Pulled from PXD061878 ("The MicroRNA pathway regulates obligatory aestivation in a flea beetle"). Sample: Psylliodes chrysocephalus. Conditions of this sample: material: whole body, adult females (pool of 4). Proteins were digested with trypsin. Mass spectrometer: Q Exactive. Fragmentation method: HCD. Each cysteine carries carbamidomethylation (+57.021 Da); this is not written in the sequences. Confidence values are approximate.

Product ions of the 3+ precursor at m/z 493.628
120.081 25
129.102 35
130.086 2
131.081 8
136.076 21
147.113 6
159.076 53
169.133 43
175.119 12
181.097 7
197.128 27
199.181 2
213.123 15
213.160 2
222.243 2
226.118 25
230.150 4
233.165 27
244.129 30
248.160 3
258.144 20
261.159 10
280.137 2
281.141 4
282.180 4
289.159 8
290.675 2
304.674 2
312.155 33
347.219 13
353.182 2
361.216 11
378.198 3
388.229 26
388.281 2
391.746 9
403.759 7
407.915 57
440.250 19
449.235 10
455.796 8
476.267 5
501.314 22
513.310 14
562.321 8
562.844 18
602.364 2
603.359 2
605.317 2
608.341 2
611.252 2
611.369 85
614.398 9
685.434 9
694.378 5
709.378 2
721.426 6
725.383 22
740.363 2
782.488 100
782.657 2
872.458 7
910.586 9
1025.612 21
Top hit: TGVPVDKPALIVNR
Conf.: firm, 99%
Alternative assignments: -
Modifications: none | Molecular formula: C66H115N19O19 | Explained intensity: 69% | Bond coverage: 12 of 13 | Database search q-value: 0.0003 | Protein match: Mitochondrial 3-ketoacyl-coa thiolase (PSYICH_LOCUS5255, A0A9P0CQI2) | Position in protein: 79-92 | Taxon: Psylliodes chrysocephalus | Order taken from the database: T1-G2
Peak assignments:
120.081 25 none
129.102 35 none
130.086 2 none
131.081 8 a2+
136.076 21 none
147.113 6 none
159.076 53 b2+
169.133 43 internal-VP-CO
175.119 12 y1+
181.097 7 none
197.128 27 internal-VP
199.181 2 none
213.123 15 none
213.160 2 internal-IV
222.243 2 none
226.118 25 none
230.150 4 a3+
233.165 27 none
244.129 30 internal-DK
248.160 3 none
258.144 20 b3+
261.159 10 none
280.137 2 none
281.141 4 none
282.180 4 internal-PAL
289.159 8 y2+
290.675 2 none
304.674 2 none
312.155 33 internal-PVD
347.219 13 none
353.182 2 none
361.216 11 none
378.198 3 none
388.229 26 y3+
388.281 2 none
391.746 9 y7++
403.759 7 none
407.915 57 y11+++
440.250 19 internal-PVDK
449.235 10 none
455.796 8 y8++
476.267 5 none
501.314 22 y4+
513.310 14 y9++
562.321 8 none
562.844 18 y10++
602.364 2 y11-H2O++
603.359 2 none
605.317 2 none
608.341 2 internal-PVDKPA
611.252 2 none
611.369 85 y11++
614.398 9 y5+
685.434 9 y6+
694.378 5 none
709.378 2 none
721.426 6 none
725.383 22 none
740.363 2 none
782.488 100 y7+
782.657 2 none
872.458 7 none
910.586 9 y8+
1025.612 21 y9+